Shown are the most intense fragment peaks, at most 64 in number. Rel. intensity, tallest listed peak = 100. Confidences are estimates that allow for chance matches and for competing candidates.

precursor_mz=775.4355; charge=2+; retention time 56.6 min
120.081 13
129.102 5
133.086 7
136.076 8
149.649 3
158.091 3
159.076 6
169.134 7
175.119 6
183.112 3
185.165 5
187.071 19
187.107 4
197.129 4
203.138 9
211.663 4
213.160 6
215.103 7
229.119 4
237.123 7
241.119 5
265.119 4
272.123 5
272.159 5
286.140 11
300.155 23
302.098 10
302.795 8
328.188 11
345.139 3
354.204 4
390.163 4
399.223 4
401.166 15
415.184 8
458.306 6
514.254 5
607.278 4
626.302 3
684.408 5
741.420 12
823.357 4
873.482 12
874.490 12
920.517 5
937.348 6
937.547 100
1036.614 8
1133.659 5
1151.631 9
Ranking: {"GEIVDVPVGPELLGR": "near certain, 99%"}
Modifications: none; Chemical formula: C69H116N18O22; Theoretical neutral mass: 1548.8512 Da; Precursor mass error: +3.4 ppm; Share of listed intensity explained: 58%; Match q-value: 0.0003; Observed mass: 1548.856 Da; Cleavage: one end was not made by the enzyme
Fragment assignments:
- y9, 937.547
- b3, 300.155
- b2, 187.071
- y7, 741.420
- internal-IVD, 328.188
- y11, 1151.631
- y10, 1036.614
- internal-VP-28, 169.134
- internal-VD, 215.103
- a2, 159.076
- y1, 175.119
- internal-IV, 213.160
- y4, 458.306
- y6, 684.408
- a3, 272.159
- y9-17, 920.517
- b5, 514.254
- internal-IV-28, 185.165
- b4, 399.223
- internal-VD-28, 187.107
- internal-VP, 197.129
- y1-17, 158.091

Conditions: Sample conditions: material: conidial surface peptides (trypsin shaving); medium: potato dextrose agar. Digestion of the proteins employed trypsin. Data were collected on Q Exactive HF.